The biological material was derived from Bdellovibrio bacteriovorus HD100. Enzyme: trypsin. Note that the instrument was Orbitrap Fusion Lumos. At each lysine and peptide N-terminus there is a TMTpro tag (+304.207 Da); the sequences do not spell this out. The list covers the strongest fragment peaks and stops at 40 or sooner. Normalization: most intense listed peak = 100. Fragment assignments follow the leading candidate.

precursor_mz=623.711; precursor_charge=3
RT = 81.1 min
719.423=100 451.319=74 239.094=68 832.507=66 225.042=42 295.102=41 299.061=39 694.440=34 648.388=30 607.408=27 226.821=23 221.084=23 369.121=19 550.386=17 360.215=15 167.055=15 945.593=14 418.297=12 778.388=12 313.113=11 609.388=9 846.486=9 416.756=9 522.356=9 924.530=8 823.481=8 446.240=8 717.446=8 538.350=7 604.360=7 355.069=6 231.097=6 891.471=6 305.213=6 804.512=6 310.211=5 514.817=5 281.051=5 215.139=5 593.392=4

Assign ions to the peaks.
y1 +K 451.32
y2 +V 550.39
y3 +G 607.41
y4 +S 694.44
y5 +E 823.48
y6 +T 924.53
b1 +I 418.30
b3 +TE 648.39
b4 +A 719.42
b5 +I 832.51
b6 +L 945.59
a5 804.51
internal LT 215.14
internal TE 231.10
cleaved tag 305.21

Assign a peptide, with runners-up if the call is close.
ITEAILTESGVK - 99%